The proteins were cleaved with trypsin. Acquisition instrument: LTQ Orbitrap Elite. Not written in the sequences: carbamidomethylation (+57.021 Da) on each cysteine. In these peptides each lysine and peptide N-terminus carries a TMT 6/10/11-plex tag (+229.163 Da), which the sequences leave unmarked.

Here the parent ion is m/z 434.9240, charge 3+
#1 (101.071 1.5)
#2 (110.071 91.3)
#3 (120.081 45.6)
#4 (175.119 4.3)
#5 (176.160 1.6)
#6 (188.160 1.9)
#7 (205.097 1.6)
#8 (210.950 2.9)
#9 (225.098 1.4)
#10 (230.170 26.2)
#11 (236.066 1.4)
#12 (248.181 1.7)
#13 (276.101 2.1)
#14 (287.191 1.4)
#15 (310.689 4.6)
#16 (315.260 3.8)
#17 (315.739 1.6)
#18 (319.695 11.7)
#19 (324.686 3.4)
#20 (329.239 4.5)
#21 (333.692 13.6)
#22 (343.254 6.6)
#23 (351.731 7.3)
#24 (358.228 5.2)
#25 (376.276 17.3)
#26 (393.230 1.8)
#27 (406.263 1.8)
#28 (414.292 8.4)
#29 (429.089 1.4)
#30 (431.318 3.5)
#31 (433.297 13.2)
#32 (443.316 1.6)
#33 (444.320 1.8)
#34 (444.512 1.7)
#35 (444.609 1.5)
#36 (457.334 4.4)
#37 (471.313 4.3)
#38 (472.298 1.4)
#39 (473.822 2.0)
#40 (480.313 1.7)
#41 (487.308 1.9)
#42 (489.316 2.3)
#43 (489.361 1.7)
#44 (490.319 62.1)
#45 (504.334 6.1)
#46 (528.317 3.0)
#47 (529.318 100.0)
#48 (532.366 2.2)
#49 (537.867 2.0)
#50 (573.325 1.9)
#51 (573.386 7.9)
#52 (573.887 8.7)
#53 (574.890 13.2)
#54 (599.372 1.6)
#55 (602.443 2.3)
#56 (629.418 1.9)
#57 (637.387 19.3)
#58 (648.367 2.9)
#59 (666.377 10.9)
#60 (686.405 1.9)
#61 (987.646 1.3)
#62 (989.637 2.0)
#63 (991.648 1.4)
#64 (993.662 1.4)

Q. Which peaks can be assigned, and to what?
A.
- 110.071: Imm-H
- 120.081: Imm-F
- 205.097: int FG
- 230.170: tag ion
- 315.260: a1
- 324.686: b4-H2O++
- 333.692: b4++
- 343.254: b1
- 376.276: y1
- 414.292: b2
- 433.297: y2
- 490.319: y3
- 529.318: b3
- 637.387: y4
- 648.367: b4-H2O
- 666.377: b4

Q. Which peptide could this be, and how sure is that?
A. LADHFGGK (confidence 0.99)

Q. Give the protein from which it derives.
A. RNA-binding protein Luc7-like (Luc7l2, B2RYP6), residues 206 to 213 (not unique: other genes encoding it, 1).